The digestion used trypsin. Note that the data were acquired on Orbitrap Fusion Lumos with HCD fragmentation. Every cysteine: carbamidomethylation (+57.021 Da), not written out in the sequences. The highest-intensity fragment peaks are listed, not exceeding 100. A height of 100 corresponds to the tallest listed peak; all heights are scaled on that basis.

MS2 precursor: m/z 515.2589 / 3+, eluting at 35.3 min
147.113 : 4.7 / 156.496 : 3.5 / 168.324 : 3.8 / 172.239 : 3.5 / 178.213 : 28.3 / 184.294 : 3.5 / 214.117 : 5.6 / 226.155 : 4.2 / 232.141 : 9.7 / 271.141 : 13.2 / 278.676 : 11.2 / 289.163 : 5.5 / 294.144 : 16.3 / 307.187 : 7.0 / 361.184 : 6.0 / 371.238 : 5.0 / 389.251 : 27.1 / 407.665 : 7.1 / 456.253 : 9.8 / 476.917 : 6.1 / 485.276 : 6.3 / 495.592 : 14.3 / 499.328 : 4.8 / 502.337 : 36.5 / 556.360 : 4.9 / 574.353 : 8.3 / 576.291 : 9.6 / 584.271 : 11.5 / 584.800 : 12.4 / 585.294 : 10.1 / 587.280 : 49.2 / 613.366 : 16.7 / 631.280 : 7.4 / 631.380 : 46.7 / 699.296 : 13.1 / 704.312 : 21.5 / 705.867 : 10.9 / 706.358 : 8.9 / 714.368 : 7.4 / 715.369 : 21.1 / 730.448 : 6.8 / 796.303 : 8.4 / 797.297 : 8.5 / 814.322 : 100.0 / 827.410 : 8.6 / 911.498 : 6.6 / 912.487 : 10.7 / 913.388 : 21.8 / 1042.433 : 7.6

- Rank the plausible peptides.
  1. KPENDDDVEIK[+114.0429]K [99%]

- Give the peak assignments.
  {"b_7": 814.322, "y_4": 631.380, "y_3": 502.337, "y_2": 389.251, "b_8": 913.388, "y_4-H2O": 613.366, "b_6": 699.296, "b_5": 584.271, "b_7-NH3": 797.297, "b_7-H2O": 796.303, "b_9": 1042.433, "b_7++": 407.665, "y_4-H2O++": 307.187, "y_5": 730.448, "int. EIK[+114.0429]": 485.276, "y_2-H2O": 371.238, "y_1": 147.113, "b_2": 226.155}